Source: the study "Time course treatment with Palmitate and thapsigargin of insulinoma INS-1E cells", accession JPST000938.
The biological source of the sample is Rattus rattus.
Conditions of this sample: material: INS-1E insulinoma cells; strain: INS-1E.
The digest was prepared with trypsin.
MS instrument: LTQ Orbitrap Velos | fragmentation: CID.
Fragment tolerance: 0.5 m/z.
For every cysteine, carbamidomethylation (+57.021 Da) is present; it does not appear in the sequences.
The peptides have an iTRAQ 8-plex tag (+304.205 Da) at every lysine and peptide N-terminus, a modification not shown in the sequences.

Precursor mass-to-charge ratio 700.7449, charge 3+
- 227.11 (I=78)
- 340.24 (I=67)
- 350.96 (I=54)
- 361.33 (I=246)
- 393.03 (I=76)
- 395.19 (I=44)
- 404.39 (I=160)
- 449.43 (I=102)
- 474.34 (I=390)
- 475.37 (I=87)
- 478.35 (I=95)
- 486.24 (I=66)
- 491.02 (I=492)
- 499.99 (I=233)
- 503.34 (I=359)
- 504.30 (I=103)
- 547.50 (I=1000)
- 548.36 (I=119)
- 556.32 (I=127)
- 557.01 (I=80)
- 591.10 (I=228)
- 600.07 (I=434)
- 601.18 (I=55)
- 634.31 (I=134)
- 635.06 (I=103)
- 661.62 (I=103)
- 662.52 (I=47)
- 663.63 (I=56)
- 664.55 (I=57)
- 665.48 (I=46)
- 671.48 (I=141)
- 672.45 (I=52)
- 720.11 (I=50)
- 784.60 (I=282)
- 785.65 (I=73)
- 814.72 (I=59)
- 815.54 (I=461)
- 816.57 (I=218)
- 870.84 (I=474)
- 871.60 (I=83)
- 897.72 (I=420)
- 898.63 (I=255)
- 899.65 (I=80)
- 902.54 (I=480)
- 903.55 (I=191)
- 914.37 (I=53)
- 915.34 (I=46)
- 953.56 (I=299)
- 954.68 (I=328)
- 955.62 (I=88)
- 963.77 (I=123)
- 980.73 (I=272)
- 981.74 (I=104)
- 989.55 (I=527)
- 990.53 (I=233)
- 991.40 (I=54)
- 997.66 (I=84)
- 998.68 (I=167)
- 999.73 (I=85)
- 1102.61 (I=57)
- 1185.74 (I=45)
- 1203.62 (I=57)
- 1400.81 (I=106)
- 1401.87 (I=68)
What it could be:
1) VVPALITLSSDPEISVR, very high
PTMs: only the fixed ones
Formula: C87[13C]7H162N23[15N]O29
Precursor mass error: -0.8 ppm
Share of listed intensity explained: 77%
Bond coverage: 14 of 16
Observed mass: 2099.213 Da
Order taken from the database: P3-A4, P12-E13
Explained peaks: y6++ = 350.96, y3 = 361.33, b1 = 404.39, b6++ = 449.43, y4 = 474.34, b7++ = 499.99, b2 = 503.34, b2 isotope = 504.30, b8-H2O++ = 547.50, b8++ = 556.32, b9-H2O++ = 591.10, b9++ = 600.07, b4 = 671.48, b4 isotope = 672.45, b5 = 784.60, b5 isotope = 785.65, y7 = 815.54, y7 isotope = 816.57, b14++ = 870.84, b6 = 897.72, b6 isotope = 898.63, y8 = 902.54, y8 isotope = 903.55, b15++ = 914.37, b16-H2O++ = 954.68, b16++ = 963.77, b7-H2O = 980.73, b7-H2O isotope = 981.74, y9 = 989.55, y9 isotope = 990.53, b7 = 998.68, b7 isotope = 999.73, y10 = 1102.61, y11-H2O = 1185.74, y11 = 1203.62, b11 = 1400.81, b11 isotope = 1401.87